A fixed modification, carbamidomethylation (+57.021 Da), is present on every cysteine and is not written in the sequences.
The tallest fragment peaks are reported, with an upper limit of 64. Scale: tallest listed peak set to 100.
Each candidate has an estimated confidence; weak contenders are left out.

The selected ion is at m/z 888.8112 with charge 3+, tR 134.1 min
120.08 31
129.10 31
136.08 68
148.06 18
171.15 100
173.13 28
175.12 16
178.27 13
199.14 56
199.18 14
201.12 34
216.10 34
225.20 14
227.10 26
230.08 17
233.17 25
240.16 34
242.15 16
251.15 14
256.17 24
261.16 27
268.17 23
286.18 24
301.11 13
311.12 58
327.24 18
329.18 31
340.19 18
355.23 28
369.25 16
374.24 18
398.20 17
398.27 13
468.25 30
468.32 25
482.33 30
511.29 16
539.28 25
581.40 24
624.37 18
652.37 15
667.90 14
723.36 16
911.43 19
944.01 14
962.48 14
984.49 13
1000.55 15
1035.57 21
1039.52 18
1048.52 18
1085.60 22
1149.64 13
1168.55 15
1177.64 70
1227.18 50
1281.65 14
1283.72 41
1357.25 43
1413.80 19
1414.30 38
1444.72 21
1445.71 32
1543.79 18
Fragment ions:
148.06 → y1
311.12 → y2
962.48 → y8
199.14 → b2
256.17 → b3
355.23 → b4
468.32 → b5
581.40 → b6
171.15 → a2
327.24 → a4
340.19 → PEI internal
369.25 → VGVI internal
468.25 → PEIQ internal
539.28 → PEIQA internal
652.37 → PEIQAL internal
136.08 → imm. Y
Leading candidate: VVGVILPILYDNGVSYPEIQALYE, strong, 90%
Mods: none
Precursor error: +0.7 ppm
Share of listed intensity explained: 32%
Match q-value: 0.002
Species: Saccharomyces cerevisiae
Neutral mass: 2663.412 Da
Order taken from the database: P7-Y16, P17-L22

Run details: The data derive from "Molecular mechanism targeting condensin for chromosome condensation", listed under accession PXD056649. organism=Saccharomyces cerevisiae. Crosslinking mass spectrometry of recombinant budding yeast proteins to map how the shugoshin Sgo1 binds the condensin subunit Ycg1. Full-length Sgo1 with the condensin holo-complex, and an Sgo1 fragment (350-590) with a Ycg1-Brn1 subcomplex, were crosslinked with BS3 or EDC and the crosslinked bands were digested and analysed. Cleaved with trypsin. The data come from Orbitrap Fusion Lumos.